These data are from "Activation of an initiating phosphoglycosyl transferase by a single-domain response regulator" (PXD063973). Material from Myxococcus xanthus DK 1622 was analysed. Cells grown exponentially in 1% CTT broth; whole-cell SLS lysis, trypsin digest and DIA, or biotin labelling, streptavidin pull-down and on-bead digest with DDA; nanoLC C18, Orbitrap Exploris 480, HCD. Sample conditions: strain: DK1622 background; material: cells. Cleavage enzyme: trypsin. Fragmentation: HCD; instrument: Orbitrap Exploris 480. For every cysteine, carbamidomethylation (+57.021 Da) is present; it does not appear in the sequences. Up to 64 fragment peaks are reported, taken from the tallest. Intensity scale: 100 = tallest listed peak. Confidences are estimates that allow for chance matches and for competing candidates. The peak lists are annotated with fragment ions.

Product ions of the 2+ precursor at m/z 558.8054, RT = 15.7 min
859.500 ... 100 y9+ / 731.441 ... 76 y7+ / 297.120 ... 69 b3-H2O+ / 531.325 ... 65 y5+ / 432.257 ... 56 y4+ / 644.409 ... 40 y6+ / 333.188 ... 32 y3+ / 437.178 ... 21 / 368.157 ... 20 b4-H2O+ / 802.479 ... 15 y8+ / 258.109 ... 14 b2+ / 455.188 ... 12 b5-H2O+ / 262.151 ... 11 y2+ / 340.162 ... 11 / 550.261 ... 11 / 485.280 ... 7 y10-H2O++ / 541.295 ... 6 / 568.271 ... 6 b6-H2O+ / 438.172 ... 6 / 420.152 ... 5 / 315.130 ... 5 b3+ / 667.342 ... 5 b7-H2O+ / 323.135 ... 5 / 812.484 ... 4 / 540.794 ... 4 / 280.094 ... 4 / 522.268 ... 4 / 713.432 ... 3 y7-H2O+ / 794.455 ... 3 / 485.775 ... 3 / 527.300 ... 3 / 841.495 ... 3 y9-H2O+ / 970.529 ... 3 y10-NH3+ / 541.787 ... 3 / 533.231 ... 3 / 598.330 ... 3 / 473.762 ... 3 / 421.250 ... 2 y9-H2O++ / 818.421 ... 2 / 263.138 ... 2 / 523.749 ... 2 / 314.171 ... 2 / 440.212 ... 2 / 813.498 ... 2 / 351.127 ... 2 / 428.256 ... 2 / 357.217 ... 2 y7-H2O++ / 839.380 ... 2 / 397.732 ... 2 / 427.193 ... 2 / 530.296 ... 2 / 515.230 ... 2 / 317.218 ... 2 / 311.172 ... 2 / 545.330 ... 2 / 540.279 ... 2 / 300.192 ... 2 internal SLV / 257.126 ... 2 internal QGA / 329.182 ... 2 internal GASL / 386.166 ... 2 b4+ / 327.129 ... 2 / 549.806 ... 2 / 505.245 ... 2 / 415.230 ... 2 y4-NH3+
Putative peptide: EQGASLVVASR (99%)
Modifications: none; Theoretical neutral mass: 1115.5935 Da; Intensity explained: 80%; Bonds covered: 8 of 10; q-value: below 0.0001; Organism: Myxococcus xanthus; Order not fixed by the main ion series: E1-Q2, S10-R11